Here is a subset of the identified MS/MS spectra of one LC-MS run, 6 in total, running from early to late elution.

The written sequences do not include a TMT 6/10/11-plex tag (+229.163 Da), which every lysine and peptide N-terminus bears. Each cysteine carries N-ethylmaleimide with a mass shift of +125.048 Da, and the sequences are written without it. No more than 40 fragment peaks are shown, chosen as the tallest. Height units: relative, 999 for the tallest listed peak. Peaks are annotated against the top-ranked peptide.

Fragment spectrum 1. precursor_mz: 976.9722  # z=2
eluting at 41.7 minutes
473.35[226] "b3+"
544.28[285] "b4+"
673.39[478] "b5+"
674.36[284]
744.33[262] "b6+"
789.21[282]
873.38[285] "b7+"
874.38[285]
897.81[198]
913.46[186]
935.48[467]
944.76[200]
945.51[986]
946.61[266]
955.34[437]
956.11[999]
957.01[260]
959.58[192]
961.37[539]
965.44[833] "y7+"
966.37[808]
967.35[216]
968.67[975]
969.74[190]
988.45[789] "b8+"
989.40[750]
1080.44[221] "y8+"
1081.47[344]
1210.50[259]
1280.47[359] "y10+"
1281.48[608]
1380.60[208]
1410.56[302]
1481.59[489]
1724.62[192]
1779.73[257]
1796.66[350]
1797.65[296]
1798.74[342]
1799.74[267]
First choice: GSVAEAEDCYNTALR - good, 90%
Mods: only the fixed ones
Molecular formula: C79[13C]4H130N21[15N]O30S
Source protein: UDP-N-acetylglucosamine--peptide N-acetylglucosaminyltransferase 110 kDa subunit (Ogt, Q8CGY8)

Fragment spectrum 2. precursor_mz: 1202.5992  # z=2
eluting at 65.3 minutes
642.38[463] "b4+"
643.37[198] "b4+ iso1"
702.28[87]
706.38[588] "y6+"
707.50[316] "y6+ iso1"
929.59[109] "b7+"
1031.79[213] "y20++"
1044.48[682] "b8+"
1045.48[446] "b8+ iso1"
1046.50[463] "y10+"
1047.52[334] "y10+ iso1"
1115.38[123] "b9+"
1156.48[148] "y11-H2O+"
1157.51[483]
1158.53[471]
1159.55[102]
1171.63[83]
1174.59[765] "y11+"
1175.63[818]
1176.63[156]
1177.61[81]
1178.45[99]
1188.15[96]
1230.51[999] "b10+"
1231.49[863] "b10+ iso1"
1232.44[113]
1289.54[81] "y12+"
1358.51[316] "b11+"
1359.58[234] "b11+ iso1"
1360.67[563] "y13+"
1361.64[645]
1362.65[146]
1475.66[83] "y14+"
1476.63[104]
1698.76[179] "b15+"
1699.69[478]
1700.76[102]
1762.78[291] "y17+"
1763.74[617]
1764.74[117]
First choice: LPSDASEDADQPAGDSAIFLR - good, 90%
Mods: only the fixed ones
Molecular formula: C100[13C]4H163N26[15N]O38
Source protein: Coiled-coil domain-containing protein 22 (Ccdc22, Q9JIG7)

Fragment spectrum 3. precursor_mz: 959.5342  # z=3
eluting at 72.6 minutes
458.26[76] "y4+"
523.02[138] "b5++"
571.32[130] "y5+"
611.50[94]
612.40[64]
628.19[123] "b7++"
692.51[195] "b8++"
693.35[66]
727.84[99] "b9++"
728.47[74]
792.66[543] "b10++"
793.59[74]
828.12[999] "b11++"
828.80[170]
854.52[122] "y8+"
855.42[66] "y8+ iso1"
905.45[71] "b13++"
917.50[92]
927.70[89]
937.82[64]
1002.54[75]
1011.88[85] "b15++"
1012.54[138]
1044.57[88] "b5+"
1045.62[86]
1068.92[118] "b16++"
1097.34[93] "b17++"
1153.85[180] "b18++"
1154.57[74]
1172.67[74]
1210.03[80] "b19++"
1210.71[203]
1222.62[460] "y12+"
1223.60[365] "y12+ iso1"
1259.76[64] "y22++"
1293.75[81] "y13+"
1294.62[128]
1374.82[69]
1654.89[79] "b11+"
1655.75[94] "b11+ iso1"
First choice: EKEAQPLEAEAPGVDLGILPEGR - firm, 99%
Mods: only the fixed ones
Molecular formula: C121[13C]8H212N30[15N]2O41
Source protein: Protein Niban 1 (Niban1, Q3UW53)

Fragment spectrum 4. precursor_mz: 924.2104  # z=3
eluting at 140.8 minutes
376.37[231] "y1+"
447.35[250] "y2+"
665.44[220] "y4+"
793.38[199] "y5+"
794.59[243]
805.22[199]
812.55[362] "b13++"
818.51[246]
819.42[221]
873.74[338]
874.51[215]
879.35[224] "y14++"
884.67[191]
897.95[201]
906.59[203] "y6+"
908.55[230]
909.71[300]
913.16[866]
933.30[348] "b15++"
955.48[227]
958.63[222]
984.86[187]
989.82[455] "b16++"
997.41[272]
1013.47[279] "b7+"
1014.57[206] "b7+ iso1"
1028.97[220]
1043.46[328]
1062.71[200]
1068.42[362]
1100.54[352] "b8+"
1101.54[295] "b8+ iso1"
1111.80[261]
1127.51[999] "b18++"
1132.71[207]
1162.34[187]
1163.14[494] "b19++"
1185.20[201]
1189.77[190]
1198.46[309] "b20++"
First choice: AQVPQFLSPQVQAQLLQFAAK - good, 90%
Mods: only the fixed ones
Molecular formula: C123[13C]8H210N30[15N]2O33
Source protein: Trinucleotide repeat-containing gene 6C protein (Tnrc6c, Q3UHC0)

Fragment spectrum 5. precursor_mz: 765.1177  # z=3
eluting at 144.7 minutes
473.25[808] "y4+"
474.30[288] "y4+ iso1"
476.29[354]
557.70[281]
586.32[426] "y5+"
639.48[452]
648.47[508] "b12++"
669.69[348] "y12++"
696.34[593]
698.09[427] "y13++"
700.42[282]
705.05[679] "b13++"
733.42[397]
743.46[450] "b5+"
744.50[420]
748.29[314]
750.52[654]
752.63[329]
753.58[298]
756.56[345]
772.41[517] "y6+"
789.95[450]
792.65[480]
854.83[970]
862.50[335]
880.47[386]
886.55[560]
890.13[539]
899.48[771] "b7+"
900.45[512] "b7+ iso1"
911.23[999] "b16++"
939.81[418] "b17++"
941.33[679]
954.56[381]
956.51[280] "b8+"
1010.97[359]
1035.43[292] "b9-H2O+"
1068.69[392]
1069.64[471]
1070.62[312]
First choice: VDSLVGVGPANGLLWIGLQR - good, 90%
Mods: only the fixed ones
Molecular formula: C102[13C]4H174N27[15N]O28
Source protein: Endosialin (Cd248, Q91V98)

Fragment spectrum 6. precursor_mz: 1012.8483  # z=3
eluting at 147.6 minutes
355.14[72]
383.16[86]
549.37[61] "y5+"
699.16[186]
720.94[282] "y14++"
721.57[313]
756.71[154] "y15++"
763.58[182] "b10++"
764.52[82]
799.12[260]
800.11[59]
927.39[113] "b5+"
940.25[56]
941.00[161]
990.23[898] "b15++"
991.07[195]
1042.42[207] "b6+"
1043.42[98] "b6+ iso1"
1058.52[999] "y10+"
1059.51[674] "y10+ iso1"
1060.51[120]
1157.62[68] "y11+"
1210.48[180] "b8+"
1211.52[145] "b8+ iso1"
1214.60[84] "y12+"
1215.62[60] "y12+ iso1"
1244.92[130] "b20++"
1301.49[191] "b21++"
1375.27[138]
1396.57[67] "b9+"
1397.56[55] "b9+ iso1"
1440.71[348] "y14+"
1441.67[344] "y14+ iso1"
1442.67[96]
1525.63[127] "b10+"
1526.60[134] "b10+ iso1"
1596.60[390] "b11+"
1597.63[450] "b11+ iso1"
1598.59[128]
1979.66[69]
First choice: QCPIMDPAWEAPEGVPIDAIIFGGR - good, 90%
Mods: only the fixed ones
Molecular formula: C135[13C]4H211N32[15N]O39S2
Source protein: Phosphoenolpyruvate carboxykinase [GTP], mitochondrial (Pck2, Q8BH04)

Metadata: Species of origin: Mus musculus. The protein sample was treated with trypsin for digestion. Mass spectrometer: LTQ Orbitrap Velos. Fragmentation method: CID. Low-resolution MS/MS; allow 0.5 m/z on fragment masses.